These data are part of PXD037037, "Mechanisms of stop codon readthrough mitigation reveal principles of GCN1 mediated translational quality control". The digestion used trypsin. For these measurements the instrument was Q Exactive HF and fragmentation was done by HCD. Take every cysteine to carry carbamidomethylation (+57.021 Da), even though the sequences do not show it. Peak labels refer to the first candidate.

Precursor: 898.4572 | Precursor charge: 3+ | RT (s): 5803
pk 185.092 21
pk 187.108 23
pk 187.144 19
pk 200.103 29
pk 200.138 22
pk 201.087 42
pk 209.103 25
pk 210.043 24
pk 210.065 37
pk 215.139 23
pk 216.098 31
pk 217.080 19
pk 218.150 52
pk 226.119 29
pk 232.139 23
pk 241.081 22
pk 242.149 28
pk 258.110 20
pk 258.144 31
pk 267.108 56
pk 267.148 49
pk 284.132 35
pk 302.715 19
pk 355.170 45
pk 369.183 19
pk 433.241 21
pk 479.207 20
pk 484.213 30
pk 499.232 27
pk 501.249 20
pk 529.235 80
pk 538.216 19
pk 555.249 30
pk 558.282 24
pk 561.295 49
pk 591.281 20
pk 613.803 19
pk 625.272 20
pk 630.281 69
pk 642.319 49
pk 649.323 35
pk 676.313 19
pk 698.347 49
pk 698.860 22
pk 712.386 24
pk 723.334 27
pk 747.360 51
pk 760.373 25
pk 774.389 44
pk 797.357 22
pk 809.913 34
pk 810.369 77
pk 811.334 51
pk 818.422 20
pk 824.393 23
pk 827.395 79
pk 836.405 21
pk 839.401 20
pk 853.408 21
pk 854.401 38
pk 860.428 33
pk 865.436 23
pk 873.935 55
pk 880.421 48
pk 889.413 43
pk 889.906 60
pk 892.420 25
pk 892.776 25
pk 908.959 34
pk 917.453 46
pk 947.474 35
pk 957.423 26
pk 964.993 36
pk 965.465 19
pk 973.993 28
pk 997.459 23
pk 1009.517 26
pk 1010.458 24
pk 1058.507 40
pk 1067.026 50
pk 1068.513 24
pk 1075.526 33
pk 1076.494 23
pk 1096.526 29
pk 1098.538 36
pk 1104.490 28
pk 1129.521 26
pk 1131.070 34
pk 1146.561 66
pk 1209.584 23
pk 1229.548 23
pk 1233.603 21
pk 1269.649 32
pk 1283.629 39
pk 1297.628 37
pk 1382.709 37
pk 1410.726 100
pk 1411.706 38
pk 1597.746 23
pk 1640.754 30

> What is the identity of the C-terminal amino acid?
Lysine, K.

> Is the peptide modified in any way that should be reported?
No, none.

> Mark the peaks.
218.150 -> y_2+, 433.241 -> y_4+, 561.295 -> y_5+, 676.313 -> y_6+, 747.360 -> y_7+, 947.474 -> y_9+, 1075.526 -> y_10+, 1146.561 -> y_11+, 1283.629 -> y_12+, 642.319 -> y_12++, 698.860 -> y_13++, 712.386 -> b_6+, 1098.538 -> b_10+, 613.803 -> b_11++, 1297.628 -> b_12+, 649.323 -> b_12++, 1410.726 -> b_13+, 774.389 -> b_14++, 809.913 -> b_15++, 873.935 -> b_16++, 917.453 -> b_17++, 973.993 -> b_18++, 1009.517 -> b_19++, 1067.026 -> b_20++, 1131.070 -> b_21++, 200.138 -> y_2-H2O+, 1058.507 -> y_10-NH3+, 1209.584 -> b_11-NH3+, 865.436 -> b_16-NH3++, 964.993 -> b_18-H2O++, 215.139 -> a_2+, 892.776 -> precursor-NH3+++, 200.103 -> AGA internal, 242.149 -> LAG internal

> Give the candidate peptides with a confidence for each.
LERELAGAEEQALHAQSIADQSQAK
How sure: confident

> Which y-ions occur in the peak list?
y2, y4, y5, y6, y7, y9, y10, y11, y12 and y13.

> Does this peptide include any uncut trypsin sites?
Missed sites: 1, after R3.

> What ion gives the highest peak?
For m/z 1410.726, the assignment is b_13+: the first 13 residues (LERELAGAEEQAL), charge 1+.

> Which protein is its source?
Lamin-1 (lmn-1, Q21443, Caenorhabditis elegans), residues 137 to 161.